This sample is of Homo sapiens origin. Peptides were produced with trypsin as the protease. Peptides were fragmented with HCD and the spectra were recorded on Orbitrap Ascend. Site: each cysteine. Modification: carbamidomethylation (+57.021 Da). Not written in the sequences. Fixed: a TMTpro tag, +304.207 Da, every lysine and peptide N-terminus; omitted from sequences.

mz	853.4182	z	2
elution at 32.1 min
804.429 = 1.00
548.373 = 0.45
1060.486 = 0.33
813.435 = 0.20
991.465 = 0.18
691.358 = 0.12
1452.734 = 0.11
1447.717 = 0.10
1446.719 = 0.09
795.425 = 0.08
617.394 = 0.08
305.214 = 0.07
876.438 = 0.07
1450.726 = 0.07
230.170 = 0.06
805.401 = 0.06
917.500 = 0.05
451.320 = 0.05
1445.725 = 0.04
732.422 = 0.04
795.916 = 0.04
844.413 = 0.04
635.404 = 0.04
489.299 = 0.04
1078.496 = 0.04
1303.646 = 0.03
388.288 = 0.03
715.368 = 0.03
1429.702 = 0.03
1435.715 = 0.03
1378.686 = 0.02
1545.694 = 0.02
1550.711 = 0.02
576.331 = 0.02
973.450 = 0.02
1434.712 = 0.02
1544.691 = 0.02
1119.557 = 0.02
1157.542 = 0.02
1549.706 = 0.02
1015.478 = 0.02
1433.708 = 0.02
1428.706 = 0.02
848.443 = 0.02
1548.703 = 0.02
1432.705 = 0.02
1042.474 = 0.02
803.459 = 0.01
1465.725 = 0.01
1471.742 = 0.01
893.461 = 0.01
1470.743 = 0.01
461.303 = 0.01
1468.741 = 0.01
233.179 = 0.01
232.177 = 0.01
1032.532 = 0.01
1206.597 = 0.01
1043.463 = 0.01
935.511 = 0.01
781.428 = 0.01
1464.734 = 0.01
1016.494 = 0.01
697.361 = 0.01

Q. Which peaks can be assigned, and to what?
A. 451.320 [y1], 548.373 [y2], 715.368 [y3], 1015.478 [y6], 489.299 [b2], 576.331 [b3], 691.358 [b4], 805.401 [b5], 876.438 [b6], 991.465 [b7], 617.394 [y3-H3PO4], 697.361 [y3-H2O], 732.422 [y4-H3PO4], 803.459 [y5-H3PO4], 917.500 [y6-H3PO4], 1032.532 [y7-H3PO4], 1119.557 [y8-H3PO4], 1206.597 [y9-H3PO4], 973.450 [b7-H2O], 1060.486 [b8-H3PO4], 1157.542 [b9-H3PO4], 461.303 [a2], 848.443 [a6], 804.429 [precursor-H3PO4++], 844.413 [precursor-H2O++], 305.214 [tag ion]

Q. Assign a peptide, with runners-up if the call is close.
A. PSSDNADS[+79.9663]PK (99%)